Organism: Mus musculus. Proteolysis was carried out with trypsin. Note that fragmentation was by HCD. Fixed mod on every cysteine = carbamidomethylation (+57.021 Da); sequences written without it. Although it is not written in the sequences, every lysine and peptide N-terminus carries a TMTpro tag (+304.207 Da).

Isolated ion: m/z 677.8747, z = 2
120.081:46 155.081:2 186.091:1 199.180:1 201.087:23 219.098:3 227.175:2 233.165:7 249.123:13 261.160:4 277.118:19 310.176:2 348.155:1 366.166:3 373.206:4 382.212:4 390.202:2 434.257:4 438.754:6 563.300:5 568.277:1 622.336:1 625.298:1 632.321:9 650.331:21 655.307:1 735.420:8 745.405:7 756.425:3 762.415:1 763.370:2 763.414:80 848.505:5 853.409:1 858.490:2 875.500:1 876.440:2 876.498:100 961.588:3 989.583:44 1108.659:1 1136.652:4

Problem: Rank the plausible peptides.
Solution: EESLLLFEA
Assignment confidence: firm

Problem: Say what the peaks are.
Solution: 219.098 y2, 366.166 y3, 434.257 b1, 563.300 b2, 650.331 b3, 763.414 b4, 876.498 b5, 989.583 b6, 1136.652 b7, 201.087 y2-18, 348.155 y3-18, 632.321 b3-18, 745.405 b4-18, 858.490 b5-18, 622.336 a3, 735.420 a4, 848.505 a5, 961.588 a6, 1108.659 a7, 199.180 LL-28 internal, 227.175 LL internal, 233.165 LF-28 internal, 249.123 FE-28 internal, 261.160 LF internal, 277.118 FE internal, 390.202 LFE internal, 120.081 imm. F

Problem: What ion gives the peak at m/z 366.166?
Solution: The m/z 366.166 peak is y3, meaning the last 3 residues (FEA), charge 1+.

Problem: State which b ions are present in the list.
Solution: b1, b2, b3, b4, b5, b6 and b7.